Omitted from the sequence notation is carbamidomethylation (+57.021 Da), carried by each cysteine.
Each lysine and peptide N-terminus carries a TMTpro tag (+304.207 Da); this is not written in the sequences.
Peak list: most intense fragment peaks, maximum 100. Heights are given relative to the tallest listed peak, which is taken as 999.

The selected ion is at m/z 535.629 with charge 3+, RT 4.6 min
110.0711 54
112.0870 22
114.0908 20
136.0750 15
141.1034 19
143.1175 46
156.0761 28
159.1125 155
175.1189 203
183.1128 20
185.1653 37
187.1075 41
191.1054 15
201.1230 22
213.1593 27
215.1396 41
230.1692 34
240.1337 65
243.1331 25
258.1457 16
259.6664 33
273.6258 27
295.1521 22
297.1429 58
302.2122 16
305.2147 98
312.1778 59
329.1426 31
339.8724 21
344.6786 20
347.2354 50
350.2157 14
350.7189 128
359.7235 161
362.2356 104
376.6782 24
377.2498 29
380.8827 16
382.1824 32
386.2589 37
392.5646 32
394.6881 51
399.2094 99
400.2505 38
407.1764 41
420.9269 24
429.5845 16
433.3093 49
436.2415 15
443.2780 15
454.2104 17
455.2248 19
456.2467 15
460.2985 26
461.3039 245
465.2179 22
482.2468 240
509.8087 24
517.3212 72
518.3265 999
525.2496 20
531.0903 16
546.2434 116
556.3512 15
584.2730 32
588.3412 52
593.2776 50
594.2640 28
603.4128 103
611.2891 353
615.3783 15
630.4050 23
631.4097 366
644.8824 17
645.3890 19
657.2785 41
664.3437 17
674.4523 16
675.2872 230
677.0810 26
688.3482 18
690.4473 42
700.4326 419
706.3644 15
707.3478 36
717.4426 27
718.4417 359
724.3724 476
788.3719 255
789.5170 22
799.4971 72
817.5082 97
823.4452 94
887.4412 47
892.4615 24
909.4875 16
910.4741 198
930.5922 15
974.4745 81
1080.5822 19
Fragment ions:
y1 175.12
y2 312.18
y3 399.21
y4 546.24
y4^2 273.63
y5 675.29
y6 788.37
y6^2 394.69
y7 887.44
y8 974.47
b1 362.24
b2 461.30
b3 518.33
b4 631.41
b5 718.44
b6 817.51
b7 930.59
y2-NH3 295.15
y3-NH3 382.18
y3-H2O^2 191.11
y4-CH4SO 482.25
y5-CH4SO 611.29
y5-H2O 657.28
y5-H2O^2 329.14
y6-CH4SO 724.37
y7-CH4SO 823.45
y8-CH4SO 910.47
y10-CH4SO 1080.58
b5-H2O 700.43
b6-H2O 799.50
a2 433.31
a4 603.41
a5 690.45
a6 789.52
internal-SV-CO 159.11
internal-IS-H2O 183.11
internal-VL-CO 185.17
internal-SV 187.11
internal-IS 201.12
internal-VL 213.16
internal-LE-CO 215.14
internal-GIS-H2O 240.13
internal-LE 243.13
internal-GIS 258.15
imm. H 110.07
imm. R-NH3 112.09
intact tag 305.21
Best match: GVGISVLEM(+15.99)SHR (prob. 99%)
Chemical formula: C62[13C]7H118N18[15N]2O21S; Monoisotopic mass: 1603.8677 Da; Share of listed intensity explained: 79%; Cleavages seen: 11 of 11; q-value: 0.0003; Source protein: Phosphoserine aminotransferase (PSAT1, Q9Y617); Species: Homo sapiens

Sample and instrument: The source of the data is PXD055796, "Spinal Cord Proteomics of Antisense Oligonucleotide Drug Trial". Origin (species): Homo sapiens. Sample conditions: run type: fraction series; material: spinal cord tissue; extract: high-pH reversed-phase peptide fraction; fraction: 87. Digestion enzyme: trypsin. MS/MS on Orbitrap Astral, fragmentation by HCD.